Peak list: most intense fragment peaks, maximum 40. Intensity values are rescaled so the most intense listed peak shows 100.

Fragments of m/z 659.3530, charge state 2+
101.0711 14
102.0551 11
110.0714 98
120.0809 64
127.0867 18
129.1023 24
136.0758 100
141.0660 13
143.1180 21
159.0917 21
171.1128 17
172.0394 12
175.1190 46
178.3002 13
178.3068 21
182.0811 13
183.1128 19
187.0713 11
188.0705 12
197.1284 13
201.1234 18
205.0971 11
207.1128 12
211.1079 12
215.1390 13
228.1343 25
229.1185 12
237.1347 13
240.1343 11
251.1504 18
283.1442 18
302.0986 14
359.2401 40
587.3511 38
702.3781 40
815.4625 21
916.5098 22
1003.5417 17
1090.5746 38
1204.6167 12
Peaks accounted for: 175.1190 -> y1, 211.1079 -> b2-NH3, 228.1343 -> b2, 359.2401 -> y3, 587.3511 -> y5, 702.3781 -> y6, 815.4625 -> y7, 916.5098 -> y8, 1003.5417 -> y9, 1090.5746 -> y10, 1204.6167 -> y11
Proposed peptide: INSSTIDLDALR - confident, 99%
Error: -1.6 ppm | Explained intensity: 32% | Bonds covered: 9 of 11 | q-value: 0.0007 | Observed mass: 1316.691 Da

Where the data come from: Sampled organism(s): Scylla paramamosain. Digestion enzyme: trypsin. Instrument: Orbitrap Fusion Lumos; fragmentation: HCD.